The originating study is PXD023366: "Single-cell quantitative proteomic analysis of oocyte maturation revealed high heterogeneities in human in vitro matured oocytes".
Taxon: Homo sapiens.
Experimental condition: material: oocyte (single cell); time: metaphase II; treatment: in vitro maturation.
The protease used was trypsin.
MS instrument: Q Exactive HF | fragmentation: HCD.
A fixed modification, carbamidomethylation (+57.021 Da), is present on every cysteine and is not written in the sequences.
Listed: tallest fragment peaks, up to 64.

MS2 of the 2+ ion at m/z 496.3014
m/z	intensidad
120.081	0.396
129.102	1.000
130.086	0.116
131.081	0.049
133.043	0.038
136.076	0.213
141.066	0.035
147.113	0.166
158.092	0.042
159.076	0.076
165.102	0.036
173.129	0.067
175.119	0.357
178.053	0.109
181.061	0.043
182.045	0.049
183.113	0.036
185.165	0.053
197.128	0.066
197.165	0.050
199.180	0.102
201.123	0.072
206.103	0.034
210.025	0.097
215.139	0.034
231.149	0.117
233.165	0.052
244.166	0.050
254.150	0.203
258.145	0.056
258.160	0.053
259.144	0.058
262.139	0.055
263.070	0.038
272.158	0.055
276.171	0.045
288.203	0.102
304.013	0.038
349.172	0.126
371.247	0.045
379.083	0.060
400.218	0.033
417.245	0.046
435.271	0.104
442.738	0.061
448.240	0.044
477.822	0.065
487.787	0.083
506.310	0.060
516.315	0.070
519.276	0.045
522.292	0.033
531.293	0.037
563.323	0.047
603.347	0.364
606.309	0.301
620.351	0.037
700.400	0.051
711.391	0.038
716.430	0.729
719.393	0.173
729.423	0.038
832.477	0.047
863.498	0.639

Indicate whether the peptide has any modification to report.
No.

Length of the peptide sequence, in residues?
Peptide length = 8 residues.

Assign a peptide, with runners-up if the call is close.
- KFLSVLER 99%

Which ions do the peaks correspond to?
- y6, 716.430
- y7, 863.498
- Imm-F, 120.081
- y5, 603.347
- y1, 175.119
- precursor-NH3++, 487.787
- y4, 516.315
- b2-NH3, 259.144
- b2-H2O, 258.160
- y3, 417.245
- b2, 276.171
- b3-H2O, 371.247
- y1-NH3, 158.092
- y3-NH3, 400.218
Further peaks fit a co-eluting peptide: ASLISAVSDK (2+, m/z 495.78): y1 147.113, b2 159.076, y2 262.139, b3 272.158, y3 349.172, y4 448.240, y5 519.276, y6 606.309, y7 719.393, y8 832.477